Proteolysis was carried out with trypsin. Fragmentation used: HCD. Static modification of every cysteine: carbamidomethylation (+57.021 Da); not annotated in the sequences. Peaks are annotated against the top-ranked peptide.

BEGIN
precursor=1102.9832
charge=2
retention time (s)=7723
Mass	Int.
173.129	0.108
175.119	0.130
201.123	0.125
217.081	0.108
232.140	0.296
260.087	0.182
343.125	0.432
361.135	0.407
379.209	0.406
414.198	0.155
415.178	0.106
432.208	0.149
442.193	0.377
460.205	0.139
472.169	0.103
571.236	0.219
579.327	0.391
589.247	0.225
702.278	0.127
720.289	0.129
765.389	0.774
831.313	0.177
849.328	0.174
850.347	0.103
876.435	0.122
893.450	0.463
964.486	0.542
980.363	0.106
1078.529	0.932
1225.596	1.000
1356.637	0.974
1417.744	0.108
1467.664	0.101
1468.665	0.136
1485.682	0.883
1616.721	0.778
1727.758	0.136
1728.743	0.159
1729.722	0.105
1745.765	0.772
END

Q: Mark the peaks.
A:
TV-CO internal	173.129
y1	175.119
TV internal	201.123
DT internal	217.081
y2	232.140
b3	260.087
b4-H2O	343.125
b4	361.135
y3	379.209
a5	432.208
b5-H2O	442.193
b5	460.205
b6-H2O	571.236
y5	579.327
b6	589.247
b7-H2O	702.278
b7	720.289
y7	765.389
b8-H2O	831.313
b8	849.328
y8	893.450
y9	964.486
b9	980.363
y10	1078.529
y11	1225.596
y12	1356.637
y13-H2O	1467.664
y13-NH3	1468.665
y13	1485.682
y14	1616.721
y15-H2O	1727.758
y15-NH3	1728.743
y15	1745.765

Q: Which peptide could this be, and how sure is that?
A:
- SGDTVEMEMFNAQGESIFGR: almost certain, 99%